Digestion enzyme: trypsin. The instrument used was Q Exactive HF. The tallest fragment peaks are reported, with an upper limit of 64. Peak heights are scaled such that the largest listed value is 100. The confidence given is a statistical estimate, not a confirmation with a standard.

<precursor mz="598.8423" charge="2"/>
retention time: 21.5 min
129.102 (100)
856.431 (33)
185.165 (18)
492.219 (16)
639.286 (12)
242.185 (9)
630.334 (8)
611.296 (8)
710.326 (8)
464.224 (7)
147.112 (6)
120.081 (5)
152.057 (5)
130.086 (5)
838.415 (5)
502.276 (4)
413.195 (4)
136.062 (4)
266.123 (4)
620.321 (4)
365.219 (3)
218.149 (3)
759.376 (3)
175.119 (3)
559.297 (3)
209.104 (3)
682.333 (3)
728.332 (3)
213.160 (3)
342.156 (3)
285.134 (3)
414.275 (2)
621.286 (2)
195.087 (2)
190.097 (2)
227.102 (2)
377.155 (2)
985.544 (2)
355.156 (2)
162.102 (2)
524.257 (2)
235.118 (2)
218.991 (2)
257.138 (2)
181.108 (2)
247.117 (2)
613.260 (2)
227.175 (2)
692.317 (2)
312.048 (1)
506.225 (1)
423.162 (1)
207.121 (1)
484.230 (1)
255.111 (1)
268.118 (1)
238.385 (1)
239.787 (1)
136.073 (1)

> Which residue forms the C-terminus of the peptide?
Lysine (K).

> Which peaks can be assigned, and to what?
m/z 147.112: y1 +K
m/z 218.149: y2 +A
m/z 365.219: y3 +F
m/z 502.276: y4 +H
m/z 559.297: y5 +G
m/z 630.334: y6 +A
m/z 759.376: y7 +E
m/z 856.431: y8 +P
m/z 213.160: b2 +VL
m/z 129.102: y1-H2O
m/z 130.086: y1-NH3
m/z 838.415: y8-H2O
m/z 185.165: a2
m/z 266.123: int. AGH
m/z 342.156: int. GHF
m/z 413.195: int. AGHF
m/z 492.219: int. PEAGH
m/z 639.286: int. PEAGHF
m/z 120.081: immonium F

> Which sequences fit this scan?
VLKPEAGHFAK
Chance of being right: 0.99
Runners-up: -

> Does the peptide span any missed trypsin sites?
None present.